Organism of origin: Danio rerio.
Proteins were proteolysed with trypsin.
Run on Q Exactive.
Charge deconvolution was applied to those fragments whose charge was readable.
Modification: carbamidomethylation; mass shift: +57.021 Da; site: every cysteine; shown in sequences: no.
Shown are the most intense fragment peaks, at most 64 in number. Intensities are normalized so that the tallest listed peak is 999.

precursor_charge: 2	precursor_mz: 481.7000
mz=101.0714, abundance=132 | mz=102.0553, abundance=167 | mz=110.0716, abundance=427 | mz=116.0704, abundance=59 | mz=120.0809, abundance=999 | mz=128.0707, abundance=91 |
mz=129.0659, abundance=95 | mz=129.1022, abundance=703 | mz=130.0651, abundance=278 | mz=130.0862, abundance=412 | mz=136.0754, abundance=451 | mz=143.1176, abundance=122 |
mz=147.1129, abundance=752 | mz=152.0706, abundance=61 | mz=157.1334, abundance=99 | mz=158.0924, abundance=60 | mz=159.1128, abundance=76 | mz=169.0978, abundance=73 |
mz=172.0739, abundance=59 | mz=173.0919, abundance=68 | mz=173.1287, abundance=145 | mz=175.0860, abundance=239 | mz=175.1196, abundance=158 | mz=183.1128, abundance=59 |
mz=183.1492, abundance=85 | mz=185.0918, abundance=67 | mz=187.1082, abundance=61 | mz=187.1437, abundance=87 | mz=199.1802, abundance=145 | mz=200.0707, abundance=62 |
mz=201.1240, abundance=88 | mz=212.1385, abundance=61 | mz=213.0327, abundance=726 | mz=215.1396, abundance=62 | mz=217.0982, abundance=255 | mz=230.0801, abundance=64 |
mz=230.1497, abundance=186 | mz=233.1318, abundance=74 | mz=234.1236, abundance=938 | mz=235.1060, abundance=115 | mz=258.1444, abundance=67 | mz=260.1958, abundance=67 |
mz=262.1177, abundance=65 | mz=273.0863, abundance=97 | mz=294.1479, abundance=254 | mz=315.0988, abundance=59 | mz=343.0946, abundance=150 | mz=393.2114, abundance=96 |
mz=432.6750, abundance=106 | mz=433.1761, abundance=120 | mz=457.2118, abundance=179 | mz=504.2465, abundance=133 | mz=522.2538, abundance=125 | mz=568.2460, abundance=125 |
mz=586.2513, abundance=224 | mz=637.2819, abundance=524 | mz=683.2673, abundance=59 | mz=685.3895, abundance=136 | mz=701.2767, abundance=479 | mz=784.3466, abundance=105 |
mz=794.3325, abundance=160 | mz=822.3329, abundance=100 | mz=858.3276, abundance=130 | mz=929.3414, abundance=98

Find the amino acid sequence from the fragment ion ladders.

A precursor at m/z 481.7000 with charge 2+ means a neutral mass of 961.385 Da.

Take water plus a proton (19.018) as the start and read the y series from the C-terminus:
y1 147.1129: +128.0951 = K
y2 294.1479: +147.0350 = M(+15.99)
y3 457.2118: +163.0639 = Y
y4 586.2513: +129.0395 = E
y5 701.2767: +115.0254 = D
Difference between MH+ and the last y ion: 261.12 = maybe F + N; order not shown

These singly charged ions give only part of the sequence: [261.12 Da]DEYM(+15.99)K.

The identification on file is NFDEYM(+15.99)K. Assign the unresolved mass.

261.12 Da is NF, whose residues add up to 261.111.
Its calculated mass is 961.385 Da, and the precursor gives 961.385.

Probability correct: 99%
Explained peaks: 147.1129 (y1) | 294.1479 (y2) | 457.2118 (y3) | 586.2513 (y4) | 701.2767 (y5) | 262.1177 (b2) | 129.1022 (y1-H2O) | 130.0862 (y1-NH3) | 230.1497 (y2-CH4SO) | 393.2114 (y3-CH4SO) | 522.2538 (y4-CH4SO) | 568.2460 (y4-H2O) | 637.2819 (y5-CH4SO) | 683.2673 (y5-H2O) | 784.3466 (y6-CH4SO) | 234.1236 (a2) | 102.0553 (Imm-E) | 120.0809 (Imm-F) | 136.0754 (Imm-Y)